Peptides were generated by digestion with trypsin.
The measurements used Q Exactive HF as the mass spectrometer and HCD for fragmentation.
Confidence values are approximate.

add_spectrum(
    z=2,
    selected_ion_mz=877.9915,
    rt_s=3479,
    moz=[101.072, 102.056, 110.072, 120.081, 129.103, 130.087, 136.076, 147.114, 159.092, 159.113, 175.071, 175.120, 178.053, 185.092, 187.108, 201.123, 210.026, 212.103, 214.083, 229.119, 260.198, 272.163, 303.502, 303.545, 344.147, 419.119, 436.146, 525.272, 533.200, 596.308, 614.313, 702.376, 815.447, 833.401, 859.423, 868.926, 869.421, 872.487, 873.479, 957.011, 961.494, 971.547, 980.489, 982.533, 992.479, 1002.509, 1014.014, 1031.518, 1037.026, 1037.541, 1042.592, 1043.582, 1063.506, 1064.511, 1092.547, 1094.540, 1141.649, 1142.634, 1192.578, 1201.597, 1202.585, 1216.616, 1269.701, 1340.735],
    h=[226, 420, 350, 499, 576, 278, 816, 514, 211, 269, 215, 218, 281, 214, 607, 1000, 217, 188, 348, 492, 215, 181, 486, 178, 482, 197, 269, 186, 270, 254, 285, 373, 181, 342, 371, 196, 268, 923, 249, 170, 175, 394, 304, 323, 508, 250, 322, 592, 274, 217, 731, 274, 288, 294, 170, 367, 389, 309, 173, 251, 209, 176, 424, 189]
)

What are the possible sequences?
SVLDAGAVAVGLGGNLVDK - 99%

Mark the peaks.
129.103 is y1-H2O; 130.087 is y1-NH3; 147.114 is y1; 159.113 is a2; 187.108 is b2; 525.272 is b6-H2O; 596.308 is b7-H2O; 614.313 is b7; 702.376 is y7; 815.447 is y8; 872.487 is y9; 971.547 is y10; 1042.592 is y11; 1141.649 is y12; 1269.701 is y14; 1340.735 is y15

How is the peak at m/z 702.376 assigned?
m/z 702.376 is assigned as y7, that is, the last 7 residues (GGNLVDK), charge 1+.